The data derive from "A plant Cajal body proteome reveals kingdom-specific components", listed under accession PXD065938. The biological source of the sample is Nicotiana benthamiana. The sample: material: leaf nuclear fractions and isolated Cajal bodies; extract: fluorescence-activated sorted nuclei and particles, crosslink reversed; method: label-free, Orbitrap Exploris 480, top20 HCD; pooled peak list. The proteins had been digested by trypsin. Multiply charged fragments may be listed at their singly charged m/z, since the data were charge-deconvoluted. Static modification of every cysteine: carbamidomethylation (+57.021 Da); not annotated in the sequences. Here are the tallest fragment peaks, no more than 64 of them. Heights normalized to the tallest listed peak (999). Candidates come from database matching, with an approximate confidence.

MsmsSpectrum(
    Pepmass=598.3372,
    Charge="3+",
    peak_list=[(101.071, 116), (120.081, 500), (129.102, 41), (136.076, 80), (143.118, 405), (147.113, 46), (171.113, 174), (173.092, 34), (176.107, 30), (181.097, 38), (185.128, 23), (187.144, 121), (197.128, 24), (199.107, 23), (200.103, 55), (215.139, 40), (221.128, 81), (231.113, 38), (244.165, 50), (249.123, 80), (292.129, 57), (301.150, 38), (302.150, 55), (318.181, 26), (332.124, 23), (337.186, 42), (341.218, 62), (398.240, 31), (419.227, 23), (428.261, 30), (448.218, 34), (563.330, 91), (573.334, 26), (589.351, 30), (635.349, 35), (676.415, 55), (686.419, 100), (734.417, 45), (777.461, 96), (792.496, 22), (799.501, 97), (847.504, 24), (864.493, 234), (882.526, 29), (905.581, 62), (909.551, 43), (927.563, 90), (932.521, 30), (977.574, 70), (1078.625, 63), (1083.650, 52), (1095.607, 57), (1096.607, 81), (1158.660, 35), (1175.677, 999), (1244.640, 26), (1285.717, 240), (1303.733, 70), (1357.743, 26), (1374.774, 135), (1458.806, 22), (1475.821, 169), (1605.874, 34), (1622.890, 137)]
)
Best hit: GLFTAQPTLSTLYRPK
Confidence in the match: 0.99
Mods: none; Elemental formula: C83H133N21O23; Calculated mass: 1791.9883 Da; Error: +0.8 ppm; Explained intensity: 79%; Backbone bonds with an ion: 13 of 15; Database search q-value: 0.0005; Precursor neutral mass: 1791.990 Da; Residues the ladder does not order: G1-L2, Y13-R14
Peak assignments: y1+ +K = 147.113; y2+ +P = 244.165; y4+ +YR = 563.330; y5+ +L = 676.415; y6+ +T = 777.461; y7+ +S = 864.493; y8+ +L = 977.574; y9+ +T = 1078.625; y10+ +P = 1175.677; y11+ +Q = 1303.733; y12+ +A = 1374.774; y13+ +T = 1475.821; y14+ +F = 1622.890; b2+ +GL = 171.113; b3+ +F = 318.181; b4+ +T = 419.227; y1-H2O+ = 129.102; y10-NH3+ = 1158.660; y11-H2O+ = 1285.717; y12-NH3+ = 1357.743; y13-NH3+ = 1458.806; y14-NH3+ = 1605.874; a2+ = 143.118; int. TA = 173.092; int. PT-H2O = 181.097; int. TL-CO = 187.144; int. TL-H2O = 197.128; int. PT = 199.107; int. AQ = 200.103; int. TL = 215.139; int. FT-CO = 221.128; int. FT-H2O = 231.113; int. FT = 249.123; int. TAQ = 301.150; int. FTAQ = 448.218; immonium Q = 101.071; immonium F = 120.081; immonium Y = 136.076